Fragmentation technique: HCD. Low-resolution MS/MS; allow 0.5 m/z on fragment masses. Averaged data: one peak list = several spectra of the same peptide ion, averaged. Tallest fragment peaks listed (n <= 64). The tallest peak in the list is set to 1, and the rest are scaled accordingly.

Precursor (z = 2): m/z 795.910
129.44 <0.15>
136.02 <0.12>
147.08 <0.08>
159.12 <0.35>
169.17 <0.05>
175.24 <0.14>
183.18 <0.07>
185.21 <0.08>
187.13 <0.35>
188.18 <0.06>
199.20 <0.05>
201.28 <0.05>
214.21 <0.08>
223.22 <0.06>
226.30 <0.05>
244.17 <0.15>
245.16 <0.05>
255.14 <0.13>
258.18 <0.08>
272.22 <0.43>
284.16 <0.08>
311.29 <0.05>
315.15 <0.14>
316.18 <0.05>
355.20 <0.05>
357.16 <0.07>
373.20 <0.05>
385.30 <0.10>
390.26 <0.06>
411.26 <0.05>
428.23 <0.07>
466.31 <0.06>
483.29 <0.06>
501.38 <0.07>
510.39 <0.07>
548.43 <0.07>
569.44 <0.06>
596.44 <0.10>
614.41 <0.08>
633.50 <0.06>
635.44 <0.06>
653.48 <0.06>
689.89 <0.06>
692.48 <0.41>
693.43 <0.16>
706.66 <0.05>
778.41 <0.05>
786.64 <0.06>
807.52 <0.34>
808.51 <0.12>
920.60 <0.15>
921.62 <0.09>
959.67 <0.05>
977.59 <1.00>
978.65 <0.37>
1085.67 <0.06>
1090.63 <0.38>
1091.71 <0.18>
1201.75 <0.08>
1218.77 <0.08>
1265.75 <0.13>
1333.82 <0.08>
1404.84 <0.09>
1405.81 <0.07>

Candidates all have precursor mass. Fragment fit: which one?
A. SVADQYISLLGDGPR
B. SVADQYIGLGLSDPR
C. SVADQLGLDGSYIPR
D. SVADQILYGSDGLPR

Pick C, SVADQLGLDGSYIPR. Compare the matched b and y ions: 12 for A, 10 for B, 18 for C and 13 for D.

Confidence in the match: 99%
Fragment assignments:
imm Y: 136.02
a2: 159.12
b2-H2O: 169.17
y1: 175.24
b2: 187.13
y2-NH3: 255.14
b3: 258.18
y2: 272.22
b4-H2O: 355.20
b4: 373.20
y3: 385.30
b5-H2O: 483.29
b5: 501.38
y4: 548.43
b6-H2O: 596.44
b6: 614.41
y5: 635.44
b7-H2O: 653.48
y6: 692.48
y6 M+1: 693.43
y7: 807.52
y7 M+1: 808.51
y8: 920.60
y8 M+1: 921.62
y9-H2O: 959.67
y9: 977.59
y9 M+1: 978.65
y10: 1090.63
y10 M+1: 1091.71
y11-NH3: 1201.75
y11: 1218.77
y12: 1333.82
y13: 1404.84
y13 M+1: 1405.81